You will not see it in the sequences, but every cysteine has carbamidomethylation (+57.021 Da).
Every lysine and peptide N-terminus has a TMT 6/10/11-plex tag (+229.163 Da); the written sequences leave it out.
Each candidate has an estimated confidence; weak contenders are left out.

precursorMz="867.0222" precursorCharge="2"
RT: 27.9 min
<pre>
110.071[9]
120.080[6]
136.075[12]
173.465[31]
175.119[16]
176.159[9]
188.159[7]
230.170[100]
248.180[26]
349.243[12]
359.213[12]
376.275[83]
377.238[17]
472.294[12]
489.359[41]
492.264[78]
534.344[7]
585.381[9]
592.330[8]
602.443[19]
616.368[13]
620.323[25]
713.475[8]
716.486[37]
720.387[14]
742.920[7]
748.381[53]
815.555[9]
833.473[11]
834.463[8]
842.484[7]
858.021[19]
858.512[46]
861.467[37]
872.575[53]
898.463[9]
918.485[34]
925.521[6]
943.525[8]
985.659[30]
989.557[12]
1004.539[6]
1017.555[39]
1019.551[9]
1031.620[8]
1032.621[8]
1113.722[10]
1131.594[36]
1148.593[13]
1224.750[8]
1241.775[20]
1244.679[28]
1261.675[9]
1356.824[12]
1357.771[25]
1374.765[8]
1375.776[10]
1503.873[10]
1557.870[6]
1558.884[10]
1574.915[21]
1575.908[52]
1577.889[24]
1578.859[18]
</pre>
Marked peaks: y1 +K at 376.275 | y2 +I at 489.359 | y3 +I at 602.443 | y4 +N at 716.486 | y5 +V at 815.555 | y6 +G at 872.575 | y7 +L at 985.659 | y8 +Q at 1113.722 | y9 +Q at 1241.775 | b1 +F at 377.238 | b2 +D at 492.264 | b3 +Q at 620.323 | b4 +Q at 748.381 | b5 +L at 861.467 | b6 +G at 918.485 | b7 +V at 1017.555 | b8 +N at 1131.594 | b9 +I at 1244.679 | b10 +I at 1357.771 | y9-NH3 at 1224.750 | a1 at 349.243 | a3 at 592.330 | a4 at 720.387 | a5 at 833.473 | a7 at 989.557 | precursor-H2O^2 at 858.021 | precursor-NH3^2 at 858.512 | immonium F at 120.080 | tag ion at 230.170
Proposed peptide: FDQQLGVNIIK
Match confidence: very high, 99%
PTMs: only the fixed ones | Calculated monoisotopic mass: 1732.0289 Da | Precursor mass error: +0.5 ppm | Intensity explained: 67% | Neutral mass: 1732.030 Da | Specificity: one end was not made by the enzyme

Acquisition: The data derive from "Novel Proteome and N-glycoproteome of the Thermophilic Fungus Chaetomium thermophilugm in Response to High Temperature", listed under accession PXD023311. This one is from Thermochaetoides thermophila. Sample details: strain: CGMCC 3.17990; material: mycelium; medium: CCM medium; time: 3 days growth; temperature: 30, 50 and 55 °C mixed in one TMT set; fraction: 15. The proteins underwent trypsin digestion. Instrument: Q Exactive Plus; fragmentation: HCD.